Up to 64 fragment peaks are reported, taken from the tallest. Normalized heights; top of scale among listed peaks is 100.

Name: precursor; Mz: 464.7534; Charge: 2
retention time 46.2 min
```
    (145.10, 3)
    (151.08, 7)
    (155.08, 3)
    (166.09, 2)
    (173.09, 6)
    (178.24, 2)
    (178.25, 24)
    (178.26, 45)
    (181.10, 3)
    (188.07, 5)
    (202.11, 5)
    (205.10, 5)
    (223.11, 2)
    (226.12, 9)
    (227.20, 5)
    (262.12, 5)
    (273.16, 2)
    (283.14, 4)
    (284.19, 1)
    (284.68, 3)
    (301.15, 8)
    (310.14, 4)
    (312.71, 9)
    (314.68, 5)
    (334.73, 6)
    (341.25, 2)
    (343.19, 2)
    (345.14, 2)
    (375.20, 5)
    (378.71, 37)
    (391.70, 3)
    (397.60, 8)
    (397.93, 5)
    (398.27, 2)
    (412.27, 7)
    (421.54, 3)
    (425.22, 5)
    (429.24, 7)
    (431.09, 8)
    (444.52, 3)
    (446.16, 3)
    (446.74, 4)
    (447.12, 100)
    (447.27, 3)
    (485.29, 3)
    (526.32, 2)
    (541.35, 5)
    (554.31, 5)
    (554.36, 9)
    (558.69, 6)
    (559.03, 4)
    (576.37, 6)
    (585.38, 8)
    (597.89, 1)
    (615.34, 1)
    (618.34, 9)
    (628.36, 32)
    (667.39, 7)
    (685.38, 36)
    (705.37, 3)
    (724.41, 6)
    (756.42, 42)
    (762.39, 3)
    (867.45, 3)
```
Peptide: ATAGPRLGW, 99%
Calculated monoisotopic mass: 927.4926 Da | Precursor mass error: -0.4 ppm | Intensity explained: 40% | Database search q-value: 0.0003 | Order taken from the database: P5-R6
Explained peaks: y1 205.10, y2 262.12, y3 375.20, y5 628.36, y5++ 314.68, y6 685.38, y6++ 343.19, y7 756.42, y7++ 378.71, y8++ 429.24, b2 173.09, b4 301.15, b6 554.31, b7 667.39, b8 724.41, b2-H2O 155.08, b3-H2O 226.12, b4-H2O 283.14, a2 145.10, a4 273.16
Probably co-isolated: GRYGAISGF [z=2] - y1 166.09, y2 223.11, y3 310.14, b6 618.34, b7 705.37, b8 762.39

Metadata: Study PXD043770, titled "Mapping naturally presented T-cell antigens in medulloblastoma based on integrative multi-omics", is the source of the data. Species sampled: Homo sapiens. Experimental condition: material: brain tumor tissue; clinical group: medulloblastoma; extract: HLA class I immunoprecipitation (W6/32). No protease digestion was performed before the peptides were measured. Instrument: Orbitrap Fusion Lumos; fragmentation: CID.